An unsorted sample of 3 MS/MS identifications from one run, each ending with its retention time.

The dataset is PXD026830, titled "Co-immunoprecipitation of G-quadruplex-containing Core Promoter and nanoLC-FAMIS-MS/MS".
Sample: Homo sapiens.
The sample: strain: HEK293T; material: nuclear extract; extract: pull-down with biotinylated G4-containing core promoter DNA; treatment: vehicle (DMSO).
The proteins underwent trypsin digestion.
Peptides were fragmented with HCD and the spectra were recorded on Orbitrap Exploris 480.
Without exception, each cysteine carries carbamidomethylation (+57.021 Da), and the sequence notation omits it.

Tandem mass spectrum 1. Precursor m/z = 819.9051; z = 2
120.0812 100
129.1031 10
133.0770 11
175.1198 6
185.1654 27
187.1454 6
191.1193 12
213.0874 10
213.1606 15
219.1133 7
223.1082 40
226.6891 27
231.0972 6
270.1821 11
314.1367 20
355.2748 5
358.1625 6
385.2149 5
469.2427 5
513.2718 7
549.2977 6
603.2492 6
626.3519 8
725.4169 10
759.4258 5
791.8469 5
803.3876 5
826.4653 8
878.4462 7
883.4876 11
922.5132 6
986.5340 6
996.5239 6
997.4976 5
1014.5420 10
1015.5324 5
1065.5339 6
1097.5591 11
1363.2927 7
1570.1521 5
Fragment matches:
120.0812: Imm-F
185.1654: a2
191.1193: AF-CO internal
213.0874: TE-H2O internal
213.1606: b2
219.1133: AF internal
223.1082: y2
231.0972: TE internal
270.1821: b3
626.3519: b6
725.4169: b7
826.4653: b8
883.4876: b9
986.5340: a10
996.5239: b10-H2O
997.4976: b10-NH3
1014.5420: b10
1097.5591: b11-H2O
Rank 1: IVGLDQVTGMTETAFG 99%
Elution time: 157.8 minutes

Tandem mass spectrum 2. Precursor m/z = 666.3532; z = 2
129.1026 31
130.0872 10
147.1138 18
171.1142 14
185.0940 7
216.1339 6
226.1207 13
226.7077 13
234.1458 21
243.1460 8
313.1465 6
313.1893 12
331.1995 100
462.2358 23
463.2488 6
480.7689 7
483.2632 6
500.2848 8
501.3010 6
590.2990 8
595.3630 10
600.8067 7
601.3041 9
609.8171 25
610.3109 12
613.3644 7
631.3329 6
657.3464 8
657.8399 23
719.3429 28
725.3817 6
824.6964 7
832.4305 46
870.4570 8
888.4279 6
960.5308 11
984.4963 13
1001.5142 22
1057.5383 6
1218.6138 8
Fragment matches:
129.1026: y1-H2O
130.0872: y1-NH3
147.1138: y1
171.1142: b2
185.0940: PS internal
216.1339: y2-H2O
234.1458: y2
243.1460: NK internal
313.1893: y3-H2O
331.1995: y3
462.2358: y4
480.7689: y8^2
483.2632: b5-NH3
500.2848: b5
590.2990: y5
595.3630: b6-H2O
600.8067: y11-H2O^2
601.3041: y11-NH3^2
609.8171: y11^2
613.3644: b6
657.3464: prec-H2O^2
657.8399: prec-NH3^2
719.3429: y6
725.3817: b7-NH3
832.4305: y7
870.4570: b8
960.5308: y8
984.4963: b9-NH3
1001.5142: b9
1057.5383: y9-NH3
1218.6138: y11
Rank 1: IGSNKLEQMPSK 99%
Elution time: 44.5 minutes

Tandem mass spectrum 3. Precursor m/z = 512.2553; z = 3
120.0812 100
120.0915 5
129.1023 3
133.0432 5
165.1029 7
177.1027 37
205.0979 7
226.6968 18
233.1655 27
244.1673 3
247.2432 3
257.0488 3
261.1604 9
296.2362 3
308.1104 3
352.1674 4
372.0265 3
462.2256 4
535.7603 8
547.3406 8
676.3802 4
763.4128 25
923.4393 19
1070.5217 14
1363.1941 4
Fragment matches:
120.0812: Imm-F
129.1023: y1-H2O
133.0432: Imm-C(cam)
177.1027: a2
205.0979: b2
233.1655: FL-CO internal
244.1673: y2
261.1604: FL internal
308.1104: FC internal
352.1674: b3
462.2256: y7^2
535.7603: y8^2
547.3406: y4
676.3802: y5
763.4128: y6
923.4393: y7
1070.5217: y8
Rank 1: GFFLFCSEFRPK 99%
Elution time: 111.4 minutes